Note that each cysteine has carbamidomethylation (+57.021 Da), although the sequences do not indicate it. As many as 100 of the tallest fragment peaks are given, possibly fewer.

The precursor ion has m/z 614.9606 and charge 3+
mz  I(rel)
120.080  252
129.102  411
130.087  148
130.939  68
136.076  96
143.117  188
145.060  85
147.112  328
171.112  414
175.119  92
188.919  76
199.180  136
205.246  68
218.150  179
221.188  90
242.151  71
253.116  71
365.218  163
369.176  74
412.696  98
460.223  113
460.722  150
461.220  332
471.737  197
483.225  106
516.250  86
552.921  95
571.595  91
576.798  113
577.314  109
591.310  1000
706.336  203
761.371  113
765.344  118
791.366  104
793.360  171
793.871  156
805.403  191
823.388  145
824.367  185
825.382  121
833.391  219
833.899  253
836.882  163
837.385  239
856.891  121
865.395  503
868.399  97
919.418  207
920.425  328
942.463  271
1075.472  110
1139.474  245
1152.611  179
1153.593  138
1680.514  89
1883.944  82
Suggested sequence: LGSGDM[Oxidation]NPLHVDPEFAK - 99%
Mods: oxidation on M6 | Formula: C80H123N21O27S | Mass error: -1.0 ppm | Intensity explained: 60% | Backbone bonds with an ion: 11 of 16 | Species: Caenorhabditis elegans
Fragment annotation: immonium F at 120.080; y1-H2O at 129.102; y1-NH3 at 130.087; a2 at 143.117; int(GS) at 145.060; y1 at 147.112; b2 at 171.112; y2 at 218.150; y3 at 365.218; y8++ at 471.737; y10++ at 576.798; y5 at 591.310; y6 at 706.336; y14-CH4SO++ at 761.371; y14++ at 793.360; y7 at 805.403; y16-CH4SO++ at 833.391; y16-CH4SO++ isotope at 833.899; y15++ at 836.882; y15++ isotope at 837.385; y16-NH3++ at 856.891; y16++ at 865.395; y8 at 942.463; y10 at 1152.611

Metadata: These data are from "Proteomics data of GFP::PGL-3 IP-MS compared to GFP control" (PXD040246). Species of origin: Caenorhabditis elegans. Experimental condition: material: embryos; treatment: heat stress (26 °C); extract: GFP-Trap immunoprecipitation. The enzyme used for digestion was trypsin. MS instrument: Orbitrap Exploris 480 | fragmentation: HCD.